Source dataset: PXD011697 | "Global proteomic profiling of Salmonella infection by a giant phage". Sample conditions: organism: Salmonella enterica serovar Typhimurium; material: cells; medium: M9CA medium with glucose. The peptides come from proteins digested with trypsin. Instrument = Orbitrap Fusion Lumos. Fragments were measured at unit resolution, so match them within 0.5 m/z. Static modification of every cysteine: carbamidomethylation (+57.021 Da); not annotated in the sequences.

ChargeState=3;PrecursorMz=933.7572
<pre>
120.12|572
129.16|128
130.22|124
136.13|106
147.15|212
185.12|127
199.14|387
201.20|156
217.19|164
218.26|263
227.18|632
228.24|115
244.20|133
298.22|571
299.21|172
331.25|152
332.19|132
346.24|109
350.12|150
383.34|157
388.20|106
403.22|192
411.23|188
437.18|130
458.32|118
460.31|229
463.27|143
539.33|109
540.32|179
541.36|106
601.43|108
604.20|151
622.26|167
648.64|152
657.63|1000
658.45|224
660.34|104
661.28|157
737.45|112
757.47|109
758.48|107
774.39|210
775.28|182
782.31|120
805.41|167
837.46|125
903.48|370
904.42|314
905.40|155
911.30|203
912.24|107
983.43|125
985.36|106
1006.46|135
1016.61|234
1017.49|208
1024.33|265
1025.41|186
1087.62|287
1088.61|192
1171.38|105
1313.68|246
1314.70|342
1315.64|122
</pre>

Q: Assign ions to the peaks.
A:
| m/z | ion |
|---|---|
| 147.15 | y1 |
| 218.26 | y2 |
| 331.25 | y3 |
| 460.31 | y4 |
| 660.34 | y6 |
| 774.39 | y7 |
| 903.48 | y8 |
| 1016.61 | y9 |
| 1087.62 | y10 |
| 1313.68 | y12 |
| 657.63 | y12^2+ |
| 217.19 | b2 |
| 346.24 | b3 |
| 622.26 | b5 |
| 782.31 | b6 |
| 911.30 | b7 |
| 1024.33 | b8 |
| 1171.38 | b9 |
| 129.16 | y1-H2O |
| 757.47 | y7-NH3 |
| 199.14 | b2-H2O |
| 604.20 | b5-H2O |
| 1006.46 | b8-H2O |
| 120.12 | imm. F |
| 912.24 | b7 isotope |
| 1025.41 | b8 isotope |
| 1088.61 | y10 isotope |

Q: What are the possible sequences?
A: SEEEM[Oxidation]CELFSDIPEALENTVEIAK
Confidence in the match: 99%